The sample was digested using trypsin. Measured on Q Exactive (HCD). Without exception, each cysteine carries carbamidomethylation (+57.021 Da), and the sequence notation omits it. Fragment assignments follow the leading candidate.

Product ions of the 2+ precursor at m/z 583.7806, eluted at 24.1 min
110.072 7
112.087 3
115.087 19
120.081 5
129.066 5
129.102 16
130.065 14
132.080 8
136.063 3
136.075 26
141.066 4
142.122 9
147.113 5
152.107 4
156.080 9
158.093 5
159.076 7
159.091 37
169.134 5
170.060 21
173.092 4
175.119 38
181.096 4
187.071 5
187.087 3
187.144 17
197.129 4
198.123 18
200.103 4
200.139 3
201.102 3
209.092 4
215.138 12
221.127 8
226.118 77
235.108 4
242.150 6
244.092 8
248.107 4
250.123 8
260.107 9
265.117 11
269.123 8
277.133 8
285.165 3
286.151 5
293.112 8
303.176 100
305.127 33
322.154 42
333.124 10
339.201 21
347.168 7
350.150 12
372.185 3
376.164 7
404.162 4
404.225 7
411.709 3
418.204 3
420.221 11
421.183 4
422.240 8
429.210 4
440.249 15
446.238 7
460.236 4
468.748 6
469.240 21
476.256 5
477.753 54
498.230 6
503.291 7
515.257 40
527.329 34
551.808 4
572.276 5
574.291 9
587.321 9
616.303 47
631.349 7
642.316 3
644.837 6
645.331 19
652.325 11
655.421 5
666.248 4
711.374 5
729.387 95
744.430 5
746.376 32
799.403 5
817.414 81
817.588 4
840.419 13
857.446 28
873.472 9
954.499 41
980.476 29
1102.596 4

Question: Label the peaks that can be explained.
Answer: 175.119 = y1; 347.168 = y3; 446.238 = y4; 574.291 = y5; 645.331 = y6; 746.376 = y7; 817.414 = y8; 980.476 = y9; 350.150 = b2; 421.183 = b3; 158.093 = y1-NH3; 429.210 = y4-NH3; 799.403 = y8-H2O; 322.154 = a2; 372.185 = int. ATAQ; 112.087 = imm R-NH3; 136.075 = imm Y; 159.091 = imm W

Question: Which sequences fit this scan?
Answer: WYATAQVGDR, probability 90%